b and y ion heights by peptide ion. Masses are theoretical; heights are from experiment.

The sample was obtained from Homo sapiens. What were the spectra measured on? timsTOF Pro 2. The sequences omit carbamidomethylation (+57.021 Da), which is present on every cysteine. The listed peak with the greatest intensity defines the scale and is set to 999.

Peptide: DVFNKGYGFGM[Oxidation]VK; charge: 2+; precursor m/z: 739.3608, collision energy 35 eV
246.181 999 y2
362.171 400 b3
476.214 824 b4
597.307 262 y5
604.309 587 b5
654.328 887 y6
661.330 562 b6
817.391 125 y7
824.394 537 b7
874.413 475 y8
1002.508 262 y9
1028.484 500 b9
1116.551 687 y10
1263.619 325 y11

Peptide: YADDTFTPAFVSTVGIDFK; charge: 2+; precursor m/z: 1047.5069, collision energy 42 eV
409.208 567 y3
465.162 851 b4
566.209 594 b5
579.314 783 y5
678.382 486 y6
713.278 324 b6
814.325 702 b7
866.462 364 y8
965.530 688 y9
1129.484 851 b10
1183.636 351 y11
1280.688 500 y12
1381.736 432 y13
1416.632 999 b13

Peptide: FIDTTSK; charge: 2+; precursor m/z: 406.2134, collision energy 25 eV
234.145 109 y2
261.160 59 b2
335.193 73 y3
376.187 38 b3
436.240 200 y4
551.267 999 y5
578.282 29 b5
664.351 282 y6
665.314 7 b6

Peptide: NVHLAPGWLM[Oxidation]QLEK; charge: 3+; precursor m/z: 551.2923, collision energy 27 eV
351.178 433 b3
389.239 407 y3
464.262 469 b4
517.298 248 y4
535.299 416 b5
664.333 195 y5
689.373 486 b7
719.879 999 y12(2+)
769.413 398 y13(2+)
777.417 858 y6
875.452 248 b8
963.497 212 y7

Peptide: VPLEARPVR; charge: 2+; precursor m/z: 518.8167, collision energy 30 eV
371.240 528 y3
439.255 231 b4
510.292 347 b5
527.341 388 y4
598.378 462 y5
666.393 363 b6
727.421 999 y6
763.446 297 b7
840.505 190 y7
862.515 380 b8
937.558 719 y8

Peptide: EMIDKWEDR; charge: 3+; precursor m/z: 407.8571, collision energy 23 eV
290.146 238 y2
303.138 256 y4(2+)
367.185 164 y5(2+)
419.188 402 y3
424.698 431 y6(2+)
481.241 459 y7(2+)
546.761 169 y8(2+)
605.268 999 y4
733.363 215 y5
848.390 385 y6

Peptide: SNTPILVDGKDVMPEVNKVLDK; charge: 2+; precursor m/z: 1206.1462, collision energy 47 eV
474.292 816 y4
513.267 999 b5
716.430 882 y6
725.419 333 b7
840.446 383 b8
1271.703 866 y11

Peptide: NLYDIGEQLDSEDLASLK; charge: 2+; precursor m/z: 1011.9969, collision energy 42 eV
347.229 972 y3
506.225 661 b4
619.309 324 b5
676.330 999 b6
862.452 675 y8
977.479 391 y9
1046.515 364 b9
1218.621 310 y11
1404.685 770 y13

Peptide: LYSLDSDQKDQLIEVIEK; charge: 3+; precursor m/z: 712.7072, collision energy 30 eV
277.155 373 b2
364.187 188 b3
365.721 373 y6(2+)
389.239 282 y3
477.271 274 b4
488.308 197 y4
583.272 303 b10(2+)
592.298 274 b5
617.350 356 y5
647.302 348 b11(2+)
671.882 336 y11(2+)
679.330 176 b6
703.844 282 b12(2+)
730.435 282 y6
760.386 209 b13(2+)
772.912 524 y13(2+)
794.357 151 b7
824.907 213 b14(2+)
830.425 266 y14(2+)
843.519 422 y7
886.967 393 y15(2+)
922.415 98 b8
930.483 999 y16(2+)
930.983 622 b16(2+)
1012.015 397 y17(2+)
1050.510 135 b9
1086.604 106 y9
1293.596 45 b11

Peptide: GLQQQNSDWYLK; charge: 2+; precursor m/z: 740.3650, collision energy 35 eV
260.197 101 y2
299.171 386 b3
423.260 512 y3
427.230 595 b4
555.289 458 b5
609.340 627 y4
669.331 325 b6
724.366 465 y5
756.363 83 b7
811.398 635 y6
871.390 296 b8
925.441 898 y7
1053.500 999 y8
1057.470 469 b9
1181.559 458 y9
1220.533 170 b10
1309.617 252 y10
1333.617 97 b11